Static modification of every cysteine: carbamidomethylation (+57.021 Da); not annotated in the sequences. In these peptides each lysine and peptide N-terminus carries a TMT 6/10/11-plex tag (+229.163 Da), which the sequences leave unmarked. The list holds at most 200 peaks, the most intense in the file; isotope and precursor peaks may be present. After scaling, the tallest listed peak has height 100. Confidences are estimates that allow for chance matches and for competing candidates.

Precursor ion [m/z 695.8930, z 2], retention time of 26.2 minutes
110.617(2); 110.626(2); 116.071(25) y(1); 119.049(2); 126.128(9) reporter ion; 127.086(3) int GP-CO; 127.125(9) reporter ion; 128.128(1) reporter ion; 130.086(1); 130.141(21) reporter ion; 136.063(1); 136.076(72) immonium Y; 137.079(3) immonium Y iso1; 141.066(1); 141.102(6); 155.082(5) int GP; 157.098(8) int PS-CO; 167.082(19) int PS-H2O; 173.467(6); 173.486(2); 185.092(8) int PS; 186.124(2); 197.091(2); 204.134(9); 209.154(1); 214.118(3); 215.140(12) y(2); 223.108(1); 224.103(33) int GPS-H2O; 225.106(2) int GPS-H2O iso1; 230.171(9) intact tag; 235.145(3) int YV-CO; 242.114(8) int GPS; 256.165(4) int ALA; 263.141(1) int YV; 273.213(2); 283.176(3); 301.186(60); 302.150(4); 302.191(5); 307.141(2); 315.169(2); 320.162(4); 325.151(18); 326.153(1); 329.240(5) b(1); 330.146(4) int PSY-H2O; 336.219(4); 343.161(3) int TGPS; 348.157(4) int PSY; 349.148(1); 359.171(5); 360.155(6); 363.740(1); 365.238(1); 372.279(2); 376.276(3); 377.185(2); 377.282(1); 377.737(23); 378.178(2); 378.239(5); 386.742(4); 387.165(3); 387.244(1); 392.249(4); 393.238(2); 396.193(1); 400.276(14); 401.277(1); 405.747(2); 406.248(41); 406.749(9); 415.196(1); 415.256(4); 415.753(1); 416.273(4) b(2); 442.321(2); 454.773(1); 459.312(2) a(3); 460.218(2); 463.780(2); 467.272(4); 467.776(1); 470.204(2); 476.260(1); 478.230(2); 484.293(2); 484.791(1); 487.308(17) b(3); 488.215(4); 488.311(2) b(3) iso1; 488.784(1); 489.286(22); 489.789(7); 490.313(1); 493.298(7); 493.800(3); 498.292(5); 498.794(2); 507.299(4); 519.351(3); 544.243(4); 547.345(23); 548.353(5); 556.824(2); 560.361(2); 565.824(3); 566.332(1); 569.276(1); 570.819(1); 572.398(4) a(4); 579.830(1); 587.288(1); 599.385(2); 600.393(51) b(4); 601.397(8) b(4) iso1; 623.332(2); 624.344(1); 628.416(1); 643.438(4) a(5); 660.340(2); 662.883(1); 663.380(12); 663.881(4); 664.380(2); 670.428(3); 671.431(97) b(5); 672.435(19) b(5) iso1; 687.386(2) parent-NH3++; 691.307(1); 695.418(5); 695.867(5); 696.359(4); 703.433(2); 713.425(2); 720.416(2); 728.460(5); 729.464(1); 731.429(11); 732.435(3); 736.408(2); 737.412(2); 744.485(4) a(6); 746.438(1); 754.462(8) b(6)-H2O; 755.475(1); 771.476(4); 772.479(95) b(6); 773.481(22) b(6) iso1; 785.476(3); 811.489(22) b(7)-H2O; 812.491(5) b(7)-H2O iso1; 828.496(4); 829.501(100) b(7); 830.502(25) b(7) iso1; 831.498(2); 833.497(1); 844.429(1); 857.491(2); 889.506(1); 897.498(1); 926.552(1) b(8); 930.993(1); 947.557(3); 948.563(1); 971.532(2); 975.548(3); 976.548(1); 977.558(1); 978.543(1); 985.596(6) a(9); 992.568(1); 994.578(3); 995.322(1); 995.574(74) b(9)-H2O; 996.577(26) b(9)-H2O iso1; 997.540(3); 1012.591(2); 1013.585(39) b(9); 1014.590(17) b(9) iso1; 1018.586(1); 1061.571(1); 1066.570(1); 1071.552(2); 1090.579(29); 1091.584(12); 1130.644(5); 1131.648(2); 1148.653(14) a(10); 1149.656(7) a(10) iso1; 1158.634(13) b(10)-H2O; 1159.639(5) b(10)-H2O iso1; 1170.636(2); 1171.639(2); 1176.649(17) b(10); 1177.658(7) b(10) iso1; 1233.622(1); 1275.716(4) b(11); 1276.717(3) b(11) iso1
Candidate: VSALATGPSYVP
Match confidence: firm
Elemental formula: C61[13C]4H104N13[15N]O19; Calculated mass: 1389.7707 Da; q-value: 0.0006

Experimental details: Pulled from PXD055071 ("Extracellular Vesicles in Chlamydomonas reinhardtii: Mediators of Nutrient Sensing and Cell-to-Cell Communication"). The sample was sourced from Chlamydomonas reinhardtii. Experimental condition: material: extracellular vesicles from culture medium. The digest was prepared with trypsin. Recorded with HCD fragmentation (instrument: Orbitrap Fusion).